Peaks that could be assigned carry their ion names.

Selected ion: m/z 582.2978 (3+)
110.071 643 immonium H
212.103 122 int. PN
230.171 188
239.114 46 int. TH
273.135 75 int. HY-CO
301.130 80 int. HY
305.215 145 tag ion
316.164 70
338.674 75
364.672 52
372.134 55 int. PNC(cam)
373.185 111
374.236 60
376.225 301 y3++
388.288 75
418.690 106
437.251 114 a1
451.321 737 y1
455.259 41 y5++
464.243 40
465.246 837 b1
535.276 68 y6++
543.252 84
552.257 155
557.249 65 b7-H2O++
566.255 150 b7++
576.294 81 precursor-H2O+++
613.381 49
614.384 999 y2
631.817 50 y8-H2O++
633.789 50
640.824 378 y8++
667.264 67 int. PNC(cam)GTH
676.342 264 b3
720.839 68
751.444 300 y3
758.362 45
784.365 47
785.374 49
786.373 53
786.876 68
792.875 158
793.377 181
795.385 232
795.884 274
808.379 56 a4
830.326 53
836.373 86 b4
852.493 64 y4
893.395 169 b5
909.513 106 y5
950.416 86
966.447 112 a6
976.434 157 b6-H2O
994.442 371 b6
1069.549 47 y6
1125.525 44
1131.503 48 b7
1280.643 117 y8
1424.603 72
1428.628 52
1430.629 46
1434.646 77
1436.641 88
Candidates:
* (tmtpro)-C(cam)PNC(cam)GTHYK(tmtpro): 0.99
Calculated mass: 1743.8682 Da | Precursor error: +1.9 ppm | Matched intensity: 71% | Cleavages seen: 7 of 8 | Neutral mass: 1743.872 Da | Order taken from the database: P2-N3

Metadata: Organism: Mus musculus. Sample conditions: material: heart. Protein cleavage by trypsin. Fragment spectra were generated by HCD and measured on Orbitrap Fusion Lumos.